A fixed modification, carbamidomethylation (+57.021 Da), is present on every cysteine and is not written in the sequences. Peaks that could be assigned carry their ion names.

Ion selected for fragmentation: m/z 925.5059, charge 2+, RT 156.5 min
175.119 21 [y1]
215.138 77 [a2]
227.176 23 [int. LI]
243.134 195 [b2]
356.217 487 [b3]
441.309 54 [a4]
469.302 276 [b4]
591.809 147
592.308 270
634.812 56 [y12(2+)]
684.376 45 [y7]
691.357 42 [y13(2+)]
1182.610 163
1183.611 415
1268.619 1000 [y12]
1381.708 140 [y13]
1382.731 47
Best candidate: IELILPEQETPAQAAAR, highly likely, 90%
Modifications: none
Molecular formula: C81H136N22O27
Mass error: +1.5 ppm
Backbone bonds with an ion: 6 of 16
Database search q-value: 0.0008
Protein match: DNA polymerase III subunit gamma/tau (dnaX, Q88F30)
Residues: 629-645

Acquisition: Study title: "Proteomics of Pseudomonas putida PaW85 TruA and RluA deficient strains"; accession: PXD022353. The sample is from Pseudomonas putida KT2440. Proteins were digested with trypsin. What were the spectra measured on? LTQ Orbitrap XL.